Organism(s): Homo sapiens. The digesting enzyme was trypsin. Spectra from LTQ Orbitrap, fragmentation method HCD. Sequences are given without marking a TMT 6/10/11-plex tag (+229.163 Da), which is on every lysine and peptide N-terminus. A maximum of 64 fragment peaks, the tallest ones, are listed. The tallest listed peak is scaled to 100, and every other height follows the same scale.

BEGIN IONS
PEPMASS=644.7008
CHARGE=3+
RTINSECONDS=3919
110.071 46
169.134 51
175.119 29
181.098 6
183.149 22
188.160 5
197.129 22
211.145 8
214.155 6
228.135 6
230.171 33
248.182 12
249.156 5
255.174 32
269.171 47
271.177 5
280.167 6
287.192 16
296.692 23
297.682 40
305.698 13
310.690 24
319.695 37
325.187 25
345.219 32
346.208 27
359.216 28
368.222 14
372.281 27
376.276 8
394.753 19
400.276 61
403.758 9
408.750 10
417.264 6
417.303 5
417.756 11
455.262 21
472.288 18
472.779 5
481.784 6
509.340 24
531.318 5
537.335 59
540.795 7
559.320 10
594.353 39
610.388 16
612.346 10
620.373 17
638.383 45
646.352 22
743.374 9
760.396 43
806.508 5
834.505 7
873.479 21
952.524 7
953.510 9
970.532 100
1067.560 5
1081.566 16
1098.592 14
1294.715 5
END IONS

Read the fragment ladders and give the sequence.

At charge 3+, a precursor m/z of 644.7008 gives a neutral mass of 1931.081 Da.

y series, reading in from the C-terminus, initial value water plus a proton (19.018):
y1 175.119: +156.101 = R
y? 472.288: +297.169 = a gap (residues unknown)
y? 559.320: +87.032 = S
y? 646.352: +87.032 = S
y? 760.396: +114.044 = N
y? 873.479: +113.083 = L/I
y? 970.532: +97.053 = P
y? 1098.592: +128.060 = Q
y? 1294.715: +196.123 = a gap that fits P + V (order open)
Interval from the last y ion to the full peptide (MH+): 637.37 = a gap (residues unknown)

b series, reading in from the N-terminus, initial value a proton (1.007):
b1 287.192: +286.185 = G with the terminal +229.16
b2 400.276: +113.084 = L/I
b3 537.335: +137.059 = H
b4 638.383: +101.048 = T
b6 834.505: +196.122 = a gap that fits P + V (order open)

Combined: GLHT<196.122>QPLNSS<297.169>R. These steps give only the mass of each gap. Any L could be I.

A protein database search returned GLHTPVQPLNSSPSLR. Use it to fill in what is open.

196.122 Da is PV, whose residues add up to 196.121.
297.169 Da is PSL, whose residues add up to 297.169.
Total: 1931.079 Da calculated, 1931.081 Da from the precursor.

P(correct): 0.99
Peak labels:
110.071  immonium H
169.134  internal PV-CO
175.119  y1
183.149  internal PL-CO
197.129  internal PV
211.145  internal PL
228.135  y4-NH3++
230.171  whole tag
269.171  b3++
271.177  y2-NH3
280.167  y5++
287.192  b1
310.690  b4-H2O++
319.695  b4++
325.187  internal PVQ
359.216  b5-H2O++
368.222  b5++
372.281  a2
400.276  b2
408.750  b6-H2O++
417.756  b6++
455.262  y4-NH3
472.288  y4
472.779  b7-H2O++
481.784  b7++
509.340  a3
537.335  b3
540.795  y10-H2O++
559.320  y5
610.388  a4
620.373  b4-H2O
638.383  b4
646.352  y6
743.374  y7-NH3
760.396  y7
806.508  a6
834.505  b6
873.479  y8
952.524  y9-H2O
953.510  y9-NH3
970.532  y9
1081.566  y10-NH3
1098.592  y10
1294.715  y12